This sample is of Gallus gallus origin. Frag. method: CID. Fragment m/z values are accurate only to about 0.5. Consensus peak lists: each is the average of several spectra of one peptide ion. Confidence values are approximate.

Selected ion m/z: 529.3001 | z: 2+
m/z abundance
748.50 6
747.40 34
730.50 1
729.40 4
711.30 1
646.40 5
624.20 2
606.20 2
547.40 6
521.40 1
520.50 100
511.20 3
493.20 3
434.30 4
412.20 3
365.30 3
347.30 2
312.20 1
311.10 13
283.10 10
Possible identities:
* FYTVISSLK, high, 99%
Modified residues: none; Molecular formula: C51H80N10O14; Theoretical neutral mass: 1056.5855 Da; Matched intensity: 96%; From protein: Ovotransferrin (P02789); Position in protein: 680-688
Matched peaks: 520.50 parent-H2O++ | 747.40 y7 | 311.10 b2 | 283.10 a2 | 547.40 y5 | 748.50 y7 M+1 | 646.40 y6 | 729.40 y7-H2O | 434.30 y4 | 493.20 b4-H2O | 412.20 b3 | 365.30 y7-H2O++ | 511.20 b4 | 347.30 y3 | 711.30 b6